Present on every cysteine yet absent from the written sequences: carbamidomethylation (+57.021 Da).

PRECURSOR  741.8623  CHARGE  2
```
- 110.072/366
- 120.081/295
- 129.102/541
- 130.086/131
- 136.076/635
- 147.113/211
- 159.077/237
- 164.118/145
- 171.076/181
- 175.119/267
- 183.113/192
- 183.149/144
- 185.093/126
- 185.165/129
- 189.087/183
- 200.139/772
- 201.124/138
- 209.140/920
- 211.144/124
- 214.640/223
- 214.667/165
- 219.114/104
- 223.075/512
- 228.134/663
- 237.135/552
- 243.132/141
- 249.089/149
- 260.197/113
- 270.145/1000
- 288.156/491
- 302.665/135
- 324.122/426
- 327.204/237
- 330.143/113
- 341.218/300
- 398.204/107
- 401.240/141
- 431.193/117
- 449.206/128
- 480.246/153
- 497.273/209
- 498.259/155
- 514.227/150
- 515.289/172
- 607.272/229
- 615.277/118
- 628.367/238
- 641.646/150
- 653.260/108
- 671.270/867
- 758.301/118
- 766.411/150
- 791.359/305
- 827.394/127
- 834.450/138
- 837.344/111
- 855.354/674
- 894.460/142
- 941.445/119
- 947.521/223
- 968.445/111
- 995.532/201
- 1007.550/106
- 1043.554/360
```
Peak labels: y2 at 223.075, y3 at 324.122, y6 at 671.270, y7 at 758.301, y8 at 855.354, y9 at 968.445, b2 at 189.087, b3 at 288.156, b4 at 401.240, b6 at 628.367, y2-CH4SO at 159.077, y6-CH4SO at 607.272, y6-H2O at 653.260, y8-CH4SO at 791.359, y8-H2O at 837.344, b2-H2O at 171.076, b3-H2O at 270.145, b5-H2O at 497.273, b5-NH3 at 498.259, internal VIN at 327.204, internal INL at 341.218, internal PSYT at 449.206, Y immonium at 136.076
Proposed peptides:
1. STVINLPSPSYTM(ox)G (secure, 99%)
Formula: C64H103N15O23S | Share of listed intensity explained: 45% | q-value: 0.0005 | Protein: NADP-dependent glyceraldehyde-3-phosphate dehydrogenase (LOC100834031, A0A0Q3IDB3) | Protein positions: 489-502 | Neutral mass: 1481.710 Da | Residues whose order the peaks leave open: S1-T2, P9-Y11, M13-G14

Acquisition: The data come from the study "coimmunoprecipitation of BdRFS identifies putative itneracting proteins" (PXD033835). Sample source (organism): Brachypodium distachyon. The study looks for proteins that interact with the Brachypodium distachyon Regulator of Stress and Flowering protein (BdRFS) in healthy leaf tissue. An N-terminally His-SUMO-tagged BdRFS, truncated by its first 45 residues to make it soluble, was used as bait for co-immunoprecipitation, and the eluted proteins were identified by LC-MS/MS. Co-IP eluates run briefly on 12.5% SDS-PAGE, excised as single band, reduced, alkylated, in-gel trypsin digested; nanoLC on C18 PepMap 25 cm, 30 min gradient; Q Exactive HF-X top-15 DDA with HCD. Conditions of this sample: material: leaf; health: healthy; extract: co-immunoprecipitation eluate, in-gel trypsin digest. Peptides were produced with trypsin as the protease. Fragmentation was done with HCD.